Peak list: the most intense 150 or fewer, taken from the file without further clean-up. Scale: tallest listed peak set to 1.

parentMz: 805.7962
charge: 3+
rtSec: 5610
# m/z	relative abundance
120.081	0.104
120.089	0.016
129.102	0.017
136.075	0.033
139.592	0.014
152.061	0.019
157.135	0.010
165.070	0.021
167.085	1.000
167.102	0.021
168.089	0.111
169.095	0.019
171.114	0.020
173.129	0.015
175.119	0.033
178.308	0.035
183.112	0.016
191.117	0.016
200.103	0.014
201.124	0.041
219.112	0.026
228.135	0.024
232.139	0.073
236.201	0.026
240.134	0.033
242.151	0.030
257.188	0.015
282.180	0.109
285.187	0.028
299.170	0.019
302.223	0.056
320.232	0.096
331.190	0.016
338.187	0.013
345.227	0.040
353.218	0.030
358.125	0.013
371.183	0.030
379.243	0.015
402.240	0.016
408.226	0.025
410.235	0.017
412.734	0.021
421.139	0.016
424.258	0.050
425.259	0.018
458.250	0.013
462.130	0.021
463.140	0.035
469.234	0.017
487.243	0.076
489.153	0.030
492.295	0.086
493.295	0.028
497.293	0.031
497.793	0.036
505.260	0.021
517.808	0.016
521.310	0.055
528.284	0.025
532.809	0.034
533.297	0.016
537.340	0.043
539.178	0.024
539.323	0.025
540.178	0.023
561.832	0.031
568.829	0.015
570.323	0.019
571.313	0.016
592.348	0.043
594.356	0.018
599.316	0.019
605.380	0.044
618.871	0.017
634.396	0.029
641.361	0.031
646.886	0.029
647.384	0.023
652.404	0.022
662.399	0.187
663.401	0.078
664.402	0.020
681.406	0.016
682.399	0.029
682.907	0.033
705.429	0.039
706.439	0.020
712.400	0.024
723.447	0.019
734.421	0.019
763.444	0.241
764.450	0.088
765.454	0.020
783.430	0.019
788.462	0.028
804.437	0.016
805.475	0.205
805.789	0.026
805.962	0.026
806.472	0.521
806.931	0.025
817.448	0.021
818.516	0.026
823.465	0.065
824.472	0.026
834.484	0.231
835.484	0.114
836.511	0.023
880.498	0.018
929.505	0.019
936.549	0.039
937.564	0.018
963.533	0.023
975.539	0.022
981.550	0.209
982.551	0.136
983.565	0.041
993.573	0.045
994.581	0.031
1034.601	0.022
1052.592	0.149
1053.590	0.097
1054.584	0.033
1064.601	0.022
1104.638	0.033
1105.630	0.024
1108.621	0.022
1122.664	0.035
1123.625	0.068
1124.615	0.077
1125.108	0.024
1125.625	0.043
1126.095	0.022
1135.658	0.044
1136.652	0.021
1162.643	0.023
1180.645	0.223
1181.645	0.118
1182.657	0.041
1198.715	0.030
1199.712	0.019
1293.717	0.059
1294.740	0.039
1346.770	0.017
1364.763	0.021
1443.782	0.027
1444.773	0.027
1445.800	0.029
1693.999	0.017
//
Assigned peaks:
120.081: F immonium
171.114: internal LG
173.129: a2
175.119: y1
183.112: b2-H2O
191.117: internal AF-CO
200.103: internal GAA
201.124: b2
219.112: internal AF
232.139: y2
240.134: internal PAA
242.151: internal ALG
282.180: b3-H2O
345.227: y3
353.218: internal PAAL
424.258: internal PAALA
425.259: internal PAALA M+1
492.295: y4
493.295: y4 M+1
521.310: b6-H2O
537.340: internal PAALAL
539.323: b6
605.380: y5
634.396: b7-H2O
652.404: b7
662.399: y6
663.401: y6 M+1
664.402: y6 M+2
705.429: b8-H2O
706.439: b8-H2O M+1
723.447: b8
763.444: y7
764.450: y7 M+1
765.454: y7 M+2
817.448: y8-NH3
818.516: b9-H2O
834.484: y8
835.484: y8 M+1
836.511: b9
963.533: y9-H2O
981.550: y9
982.551: y9 M+1
1052.592: y10
1053.590: y10 M+1
1104.638: b13-H2O
1122.664: b13
1123.625: y11
1162.643: y12-H2O
1180.645: y12
1181.645: y12 M+1
1182.657: y12 M+2
1293.717: y13
1346.770: y14-H2O
1364.763: y14
Putative IDs:
- LSVPAALALGSAALGAAFATGLFLGR, confident, 99%
Theoretical neutral mass: 2414.3686 Da; Precursor error: -0.7 ppm; Matched intensity: 44%; Backbone bonds with an ion: 19 of 25; Protein: Catechol O-methyltransferase domain-containing protein 1 (COMTD1, Q86VU5); Taxon: Homo sapiens; Neutral mass: 2414.367 Da; Order taken from the database: L1-S2, V3-A6, G10-A12

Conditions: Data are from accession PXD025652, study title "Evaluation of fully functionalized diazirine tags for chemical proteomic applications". Derived from Homo sapiens. Proteolysis: trypsin. Fragment spectra were generated by HCD and measured on Orbitrap Fusion Lumos.